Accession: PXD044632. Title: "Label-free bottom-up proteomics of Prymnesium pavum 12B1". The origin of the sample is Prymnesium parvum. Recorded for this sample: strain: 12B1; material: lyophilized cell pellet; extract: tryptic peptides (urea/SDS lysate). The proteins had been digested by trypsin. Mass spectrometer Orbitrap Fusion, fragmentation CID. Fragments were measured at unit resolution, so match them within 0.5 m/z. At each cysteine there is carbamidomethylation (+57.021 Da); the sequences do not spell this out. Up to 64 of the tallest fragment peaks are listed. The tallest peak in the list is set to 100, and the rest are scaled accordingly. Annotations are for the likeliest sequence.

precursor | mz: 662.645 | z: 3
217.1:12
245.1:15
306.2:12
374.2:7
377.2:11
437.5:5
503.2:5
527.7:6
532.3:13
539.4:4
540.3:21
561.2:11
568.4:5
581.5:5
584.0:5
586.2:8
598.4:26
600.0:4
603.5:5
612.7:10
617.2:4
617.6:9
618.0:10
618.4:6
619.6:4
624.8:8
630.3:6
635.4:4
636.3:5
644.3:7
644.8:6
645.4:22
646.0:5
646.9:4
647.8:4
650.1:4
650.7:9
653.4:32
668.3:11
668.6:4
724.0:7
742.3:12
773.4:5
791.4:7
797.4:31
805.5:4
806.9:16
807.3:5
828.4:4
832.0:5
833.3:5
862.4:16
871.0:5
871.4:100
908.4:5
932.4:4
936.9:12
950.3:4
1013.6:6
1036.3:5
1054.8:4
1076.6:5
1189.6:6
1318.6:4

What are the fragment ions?
- y(2), 306.2
- y(3), 377.2
- y(4), 540.3
- y(5), 668.3
- y(6), 797.4
- y(9)^2, 527.7
- y(13)^2, 742.3
- y(14)^2, 806.9
- y(15)^2, 871.4
- y(16)^2, 936.9
- b(2), 245.1
- b(3), 374.2
- b(4), 503.2
- b(7), 833.3
- b(8), 932.4
- b(10), 1076.6
- b(11), 1189.6
- b(12), 1318.6
- b(13)^2, 724.0
- y(15)-18^2, 862.4
- b(11)-18^2, 586.2
- b(12)-18^2, 650.7
- a(2), 217.1

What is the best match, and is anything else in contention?
IMEESDKVGSIEQYAMR (confidence 0.99)

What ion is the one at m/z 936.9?
Ion: y(16)^2. m/z: 936.9. Corresponds to the last 16 residues (MEESDKVGSIEQYAMR), charge 2+.

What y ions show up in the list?
y2, y3, y4, y5, y6, y9, y13, y14, y15 and y16.

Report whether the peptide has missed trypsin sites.
The missed-cleavage count is 1, with no cut after K7.

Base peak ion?
Ion y(15)^2 is the peak at m/z 871.4: the last 15 residues (EESDKVGSIEQYAMR), charge 2+.